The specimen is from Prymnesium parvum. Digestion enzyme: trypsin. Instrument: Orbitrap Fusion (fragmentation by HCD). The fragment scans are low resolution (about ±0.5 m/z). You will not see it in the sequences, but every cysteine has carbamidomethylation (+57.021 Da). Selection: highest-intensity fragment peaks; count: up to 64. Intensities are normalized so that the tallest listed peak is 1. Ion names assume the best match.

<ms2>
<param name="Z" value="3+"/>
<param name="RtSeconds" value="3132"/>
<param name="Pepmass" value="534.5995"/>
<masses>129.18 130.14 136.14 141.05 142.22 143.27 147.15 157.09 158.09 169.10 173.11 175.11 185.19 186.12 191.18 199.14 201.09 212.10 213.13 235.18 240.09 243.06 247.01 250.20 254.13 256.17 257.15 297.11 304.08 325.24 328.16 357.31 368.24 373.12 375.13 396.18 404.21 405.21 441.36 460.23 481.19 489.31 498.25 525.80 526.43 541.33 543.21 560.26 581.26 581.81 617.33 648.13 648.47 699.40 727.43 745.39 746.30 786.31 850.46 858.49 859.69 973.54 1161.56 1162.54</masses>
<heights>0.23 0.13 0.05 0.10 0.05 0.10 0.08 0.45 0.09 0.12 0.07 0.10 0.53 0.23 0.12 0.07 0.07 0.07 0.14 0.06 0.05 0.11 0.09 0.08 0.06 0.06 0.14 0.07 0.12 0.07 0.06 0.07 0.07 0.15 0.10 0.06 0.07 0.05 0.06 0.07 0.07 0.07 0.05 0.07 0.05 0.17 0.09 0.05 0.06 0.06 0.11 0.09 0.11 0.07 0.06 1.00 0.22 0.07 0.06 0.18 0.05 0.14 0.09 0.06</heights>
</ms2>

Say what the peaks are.
y1 +K: 147.15
y3 +TR: 404.21
y5 +DE: 648.47
y6 +P: 745.39
y7 +I: 858.49
y8 +D: 973.54
y10 +GM: 1161.56
y10 2+: 581.26
b2 +LA: 185.19
b3 +A: 256.17
b5 +NA: 441.36
b6 +G: 498.25
y1-H2O: 129.18
b6-NH3: 481.19
b11-H2O 2+: 526.43
a2: 157.09
b8 2+ or y6 2+: 373.12
y6 isotope: 746.30
y7 isotope: 859.69
y10 isotope: 1162.54

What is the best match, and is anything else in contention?
  LAANAGMDIPDETRK: confident

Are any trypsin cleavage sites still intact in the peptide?
1 skipped, after R14.

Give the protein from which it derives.
RRM domain-containing protein (AB1Y20_021630, A0AB34JIT6), residues 318 to 332.

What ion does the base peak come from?
m/z 745.39 is assigned as y6, that is, the last 6 residues (PDETRK), charge 1+.